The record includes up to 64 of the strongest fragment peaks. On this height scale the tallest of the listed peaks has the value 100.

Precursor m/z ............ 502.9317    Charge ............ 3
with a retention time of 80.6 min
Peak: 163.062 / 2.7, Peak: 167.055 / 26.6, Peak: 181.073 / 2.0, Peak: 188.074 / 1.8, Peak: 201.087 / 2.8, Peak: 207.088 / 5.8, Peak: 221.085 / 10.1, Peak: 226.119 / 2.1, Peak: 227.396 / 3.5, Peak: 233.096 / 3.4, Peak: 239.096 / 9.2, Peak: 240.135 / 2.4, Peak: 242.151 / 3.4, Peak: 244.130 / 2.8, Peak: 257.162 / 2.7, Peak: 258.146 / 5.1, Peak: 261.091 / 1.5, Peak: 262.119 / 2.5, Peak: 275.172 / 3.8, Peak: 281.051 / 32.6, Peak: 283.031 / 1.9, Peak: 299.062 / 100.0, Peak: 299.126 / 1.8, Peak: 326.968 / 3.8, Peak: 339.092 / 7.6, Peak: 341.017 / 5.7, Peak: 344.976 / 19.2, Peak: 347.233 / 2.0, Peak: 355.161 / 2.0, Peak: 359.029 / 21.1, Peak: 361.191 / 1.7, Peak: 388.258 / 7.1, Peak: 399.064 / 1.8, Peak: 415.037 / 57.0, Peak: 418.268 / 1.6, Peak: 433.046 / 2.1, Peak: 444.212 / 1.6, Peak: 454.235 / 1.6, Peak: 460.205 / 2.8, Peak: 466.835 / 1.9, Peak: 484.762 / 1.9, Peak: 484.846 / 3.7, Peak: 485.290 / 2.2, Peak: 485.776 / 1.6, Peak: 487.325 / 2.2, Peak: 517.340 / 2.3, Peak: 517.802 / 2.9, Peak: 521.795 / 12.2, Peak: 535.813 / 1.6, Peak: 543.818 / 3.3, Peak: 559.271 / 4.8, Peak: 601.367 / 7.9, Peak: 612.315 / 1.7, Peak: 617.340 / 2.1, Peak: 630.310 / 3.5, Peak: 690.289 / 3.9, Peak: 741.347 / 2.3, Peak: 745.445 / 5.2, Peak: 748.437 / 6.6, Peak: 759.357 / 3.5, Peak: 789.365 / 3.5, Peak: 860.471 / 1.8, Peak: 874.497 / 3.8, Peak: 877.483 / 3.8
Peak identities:
275.17,y2
388.26,y3
487.33,y4
601.37,y5
748.44,y6
877.48,y7
244.13,b2
460.21,b4
559.27,b5
630.31,b6
759.36,b7
257.16,y2-H2O
258.15,y2-NH3
226.12,b2-H2O
355.16,b3-H2O
741.35,b7-H2O
First choice: DKESVAEFNVLQK
Probability correct: 90%
Modified residues: none | Formula: C66H107N17O23 | Calculated mass: 1505.7726 Da | Mass error: +0.5 ppm | Bond coverage: 9 of 12 | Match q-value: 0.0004 | Organism: Streptococcus pneumoniae | Residues the ladder does not order: D1-K2, E3-S4, Q12-K13

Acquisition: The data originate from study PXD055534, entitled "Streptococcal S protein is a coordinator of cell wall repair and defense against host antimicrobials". The sample was taken from Streptococcus pneumoniae D39. Cells grown in C+Y to OD600 0.2, detergent lysis and sonication, GFP-Trap pull-down; on-bead miST digestion (deoxycholate, chloroacetamide, Trypsin/LysC), SCX desalting; LC-MS/MS on Orbitrap Exploris 480. Proteolysis was carried out with trypsin. Spectra from Orbitrap Exploris 480.